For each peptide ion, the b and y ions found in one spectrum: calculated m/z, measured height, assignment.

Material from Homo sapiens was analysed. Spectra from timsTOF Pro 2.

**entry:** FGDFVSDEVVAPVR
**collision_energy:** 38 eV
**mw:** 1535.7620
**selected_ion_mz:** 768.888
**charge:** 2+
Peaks
371.240 : 100 <y3>
541.346 : 61 <y5>
467.193 : 59 <b4>
320.124 : 57 <b3>
971.516 : 53 <y9>
442.277 : 52 <y4>
884.484 : 50 <y8>
1070.584 : 48 <y10>
640.414 : 46 <y6>
996.431 : 43 <b9>
566.261 : 38 <b5>
1095.499 : 32 <b10>
653.293 : 26 <b6>
769.457 : 23 <y7>
768.320 : 17 <b7>
1389.701 : 12 <y13>
1217.652 : 8 <y11>
897.362 : 3 <b8>

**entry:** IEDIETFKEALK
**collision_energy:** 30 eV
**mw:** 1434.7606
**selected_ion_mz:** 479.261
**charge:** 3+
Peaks
836.488 : 100 <y7>
597.324 : 69 <y10++>
661.846 : 52 <y11++>
331.234 : 48 <y3>
358.161 : 43 <b3>
735.440 : 31 <y6>
471.245 : 27 <b4>
588.372 : 24 <y5>
965.530 : 23 <y8>

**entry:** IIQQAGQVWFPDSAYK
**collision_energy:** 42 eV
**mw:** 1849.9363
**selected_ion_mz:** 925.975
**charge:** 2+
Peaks
680.325 : 100 <y6>
554.330 : 53 <b5>
827.393 : 44 <y7>
739.410 : 31 <b7>
355.234 : 30 <b3>
1013.473 : 30 <y8>
838.478 : 26 <b8>
381.213 : 22 <y3>
583.272 : 20 <y5>
1112.541 : 19 <y9>
483.293 : 16 <b4>
227.175 : 16 <b2>
1024.557 : 16 <b9>
1171.626 : 15 <b10>
468.245 : 14 <y4>
1368.658 : 11 <y12>
310.176 : 11 <y2>
1297.621 : 10 <y11>
1240.600 : 9 <y10>
611.351 : 8 <b6>
1470.738 : 5 <b13>
1496.717 : 1 <y13>

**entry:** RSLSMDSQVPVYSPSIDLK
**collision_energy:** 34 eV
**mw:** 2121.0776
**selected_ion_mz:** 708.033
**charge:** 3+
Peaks
559.808 : 100 <y10++>
673.372 : 63 <y12++>
1118.609 : 57 <y10>
777.356 : 54 <b7>
905.415 : 53 <b8>
759.425 : 44 <y7>
922.488 : 35 <y8>
672.393 : 30 <y6>

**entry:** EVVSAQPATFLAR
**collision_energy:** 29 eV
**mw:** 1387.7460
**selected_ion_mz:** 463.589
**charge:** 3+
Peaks
359.240 : 100 <y3>
775.446 : 92 <y7>
328.187 : 86 <b3>
506.309 : 59 <y4>
711.367 : 59 <b7>
678.393 : 55 <y6>
607.356 : 50 <y5>

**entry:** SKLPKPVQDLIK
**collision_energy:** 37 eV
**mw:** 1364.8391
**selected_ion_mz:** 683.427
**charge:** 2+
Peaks
812.488 : 100 <y7>
216.134 : 66 <b2>
260.197 : 51 <y2>
329.218 : 45 <b3>
373.281 : 44 <y3>
616.366 : 42 <y5>
554.366 : 42 <b5>
488.308 : 38 <y4>
1037.635 : 34 <y9>
940.583 : 32 <y8>
1106.657 : 25 <b10>
993.573 : 24 <b9>
878.546 : 24 <b8>
1150.719 : 20 <y10>
1219.741 : 19 <b11>
750.487 : 3 <b7>

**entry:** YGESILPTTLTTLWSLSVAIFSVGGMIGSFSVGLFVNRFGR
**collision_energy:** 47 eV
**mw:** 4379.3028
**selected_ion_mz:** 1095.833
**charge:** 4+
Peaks
1044.046 : 100 <y20++>
663.335 : 85 <b6>
950.996 : 65 <y18++>
649.353 : 63 <y5>
1000.530 : 63 <y19++>
1117.581 : 54 <y21++>
962.483 : 49 <b9>
550.251 : 44 <b5>
922.485 : 29 <y17++>

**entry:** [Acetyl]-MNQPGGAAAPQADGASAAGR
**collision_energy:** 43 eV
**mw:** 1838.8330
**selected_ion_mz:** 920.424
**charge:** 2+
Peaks
627.255 : 100 <b6>
1000.481 : 52 <y11>
1424.688 : 49 <y17>
775.369 : 42 <y9>
1142.555 : 7 <y13>

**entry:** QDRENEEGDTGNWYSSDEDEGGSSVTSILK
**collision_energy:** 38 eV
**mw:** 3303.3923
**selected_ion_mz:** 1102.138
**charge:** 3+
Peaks
643.279 : 100 <b5>
980.445 : 68 <y18++>
1192.606 : 67 <y12>
948.536 : 50 <y10>
561.361 : 49 <y5>
616.245 : 47 <b11++>
766.306 : 46 <b13++>
891.354 : 43 <b15++>
1178.939 : 40 <b20++>
847.838 : 35 <b14++>
1694.668 : 18 <b14>

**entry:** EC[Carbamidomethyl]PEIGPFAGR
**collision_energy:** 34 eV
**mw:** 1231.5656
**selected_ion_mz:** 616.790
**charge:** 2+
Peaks
943.500 : 100 <y9>
604.320 : 93 <y6>
846.447 : 58 <y8>
516.176 : 57 <b4>
547.299 : 50 <y5>
290.081 : 49 <b2>
717.404 : 44 <y7>
686.281 : 40 <b6>
629.260 : 32 <b5>

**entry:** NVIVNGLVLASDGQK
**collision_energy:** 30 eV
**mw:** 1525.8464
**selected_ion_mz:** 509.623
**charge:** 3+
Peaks
718.373 : 100 <y7>
332.193 : 69 <y3>
534.252 : 67 <y5>
597.336 : 63 <b6>
214.119 : 48 <b2>
605.289 : 41 <y6>
817.441 : 40 <y8>
327.203 : 38 <b3>
809.488 : 25 <b8>
494.277 : 24 <y10++>
426.271 : 20 <b4>
930.525 : 19 <y9>
447.220 : 17 <y4>
987.547 : 16 <y10>
1101.590 : 15 <y11>
710.420 : 14 <b7>